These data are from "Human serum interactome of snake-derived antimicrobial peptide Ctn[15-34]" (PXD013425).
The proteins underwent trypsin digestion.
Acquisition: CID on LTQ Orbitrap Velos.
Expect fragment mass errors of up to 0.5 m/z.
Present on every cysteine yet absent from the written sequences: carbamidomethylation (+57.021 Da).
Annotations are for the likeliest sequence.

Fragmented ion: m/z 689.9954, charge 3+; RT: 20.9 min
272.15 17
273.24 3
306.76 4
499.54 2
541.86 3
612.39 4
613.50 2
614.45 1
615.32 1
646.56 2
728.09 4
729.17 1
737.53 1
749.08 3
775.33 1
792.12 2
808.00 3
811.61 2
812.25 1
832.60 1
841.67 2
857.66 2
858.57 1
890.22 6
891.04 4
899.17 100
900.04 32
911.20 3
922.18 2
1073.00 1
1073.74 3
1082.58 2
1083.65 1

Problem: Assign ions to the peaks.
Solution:
* 272.15 = y2 +PR
* 541.86 = b9++
* 728.09 = b12++ +QED
* 792.12 = b13++ +Q
* 899.17 = b15++ +VD

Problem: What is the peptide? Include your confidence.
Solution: SHLKRDTEDQEDQVDPR
Confidence in the match: 99%